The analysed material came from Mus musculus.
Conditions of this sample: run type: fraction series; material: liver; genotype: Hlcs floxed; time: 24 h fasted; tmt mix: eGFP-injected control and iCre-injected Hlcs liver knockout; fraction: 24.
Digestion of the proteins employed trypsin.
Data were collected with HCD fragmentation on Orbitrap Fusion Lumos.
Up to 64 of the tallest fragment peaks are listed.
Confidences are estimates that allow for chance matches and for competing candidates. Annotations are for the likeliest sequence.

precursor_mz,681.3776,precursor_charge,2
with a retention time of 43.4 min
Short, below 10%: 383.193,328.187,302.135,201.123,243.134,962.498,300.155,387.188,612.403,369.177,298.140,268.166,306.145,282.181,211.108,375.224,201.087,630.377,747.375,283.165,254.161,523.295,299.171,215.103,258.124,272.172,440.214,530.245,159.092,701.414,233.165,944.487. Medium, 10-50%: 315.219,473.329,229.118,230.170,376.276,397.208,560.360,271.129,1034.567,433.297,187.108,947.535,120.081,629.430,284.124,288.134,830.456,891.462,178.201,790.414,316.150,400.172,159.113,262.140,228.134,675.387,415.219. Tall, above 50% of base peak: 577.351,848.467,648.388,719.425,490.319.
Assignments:
376.276,y1
433.297,y2
490.319,y3
577.351,y4
648.388,y5
719.425,y6
848.467,y7
947.535,y8
1034.567,y9
229.118,b2
328.187,b3
415.219,b4
630.377,y5-H2O
701.414,y6-H2O
830.456,y7-H2O
211.108,b2-H2O
397.208,b4-H2O
201.123,a2
159.113,internal VS-CO
187.108,internal VS
201.087,internal EA
215.103,internal DV
284.124,internal DVS-H2O
298.140,internal SVE-H2O
300.155,internal VEA
302.135,internal DVS
316.150,internal SVE
387.188,internal SVEA
230.170,tag ion
Possible peptides:
#1 IDVSVEAASGGK[TMT6plex], 99%
PTMs: a TMT 6/10/11-plex tag on K12 | Calculated monoisotopic mass: 1360.7401 Da | Protein match: Dihydrolipoyl dehydrogenase, mitochondrial (Dld, O08749) | Protein positions: 289-300 | Organism: Mus musculus | Measured neutral mass: 1360.741 Da